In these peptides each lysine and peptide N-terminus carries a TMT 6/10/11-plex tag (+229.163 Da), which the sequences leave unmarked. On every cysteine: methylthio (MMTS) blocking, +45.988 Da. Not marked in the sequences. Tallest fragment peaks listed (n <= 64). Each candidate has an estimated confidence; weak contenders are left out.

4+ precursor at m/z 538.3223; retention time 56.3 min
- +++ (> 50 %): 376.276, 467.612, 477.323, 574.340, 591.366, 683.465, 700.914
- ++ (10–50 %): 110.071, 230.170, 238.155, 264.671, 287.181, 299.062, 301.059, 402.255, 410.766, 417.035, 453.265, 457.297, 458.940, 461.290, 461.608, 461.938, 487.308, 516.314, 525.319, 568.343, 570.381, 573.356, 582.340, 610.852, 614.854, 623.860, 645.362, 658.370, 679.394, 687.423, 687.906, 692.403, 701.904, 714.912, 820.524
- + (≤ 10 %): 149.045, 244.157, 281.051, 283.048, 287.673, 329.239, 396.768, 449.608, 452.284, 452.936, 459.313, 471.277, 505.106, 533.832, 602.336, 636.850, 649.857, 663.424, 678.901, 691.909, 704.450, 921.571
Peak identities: 376.276 -> y1 +K, 477.323 -> y2 +T, 591.366 -> y3 +N, 704.450 -> y4 +I, 329.239 -> b1 +V, 457.297 -> b2 +Q, 570.381 -> b3 +L, 683.465 -> b4 +L, 820.524 -> b5 +H, 410.766 -> b5(2+), 921.571 -> b6 +T, 461.290 -> b6(2+), 525.319 -> b7(2+) +Q, 582.340 -> b8(2+) +N, 623.860 -> b9(2+) +T(-h2o), 459.313 -> y2-H2O, 573.356 -> y3-H2O, 574.340 -> y3-NH3, 287.181 -> y3-H2O(2+), 287.673 -> y3-NH3(2+), 687.423 -> y4-NH3, 402.255 -> b5-NH3(2+), 452.284 -> b6-H2O(2+), 516.314 -> b7-H2O(2+), 614.854 -> b9-H2O(2+), 658.370 -> b10-H2O(2+), 714.912 -> b11-H2O(2+), 110.071 -> imm H, 230.170 -> whole tag
Best candidate: VQLLHTQNT(-h2o)SLINTK
Match confidence: 70%
Lower-ranked matches: VQLLHTQNTS(-h2o)LINTK - 20%
Neutral mass: 2149.260 Da

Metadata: Sample organism: Mus musculus. Recorded for this sample: strain: C57BL/6J; material: quadriceps muscle; extract: TiO2 phosphopeptide enrichment (acetyl-lysine flow-through); sex: male; mixed groups: young, aged, aged + Corylin, pooled reference. Digest: trypsin. The instrument in this experiment was Orbitrap Fusion Lumos.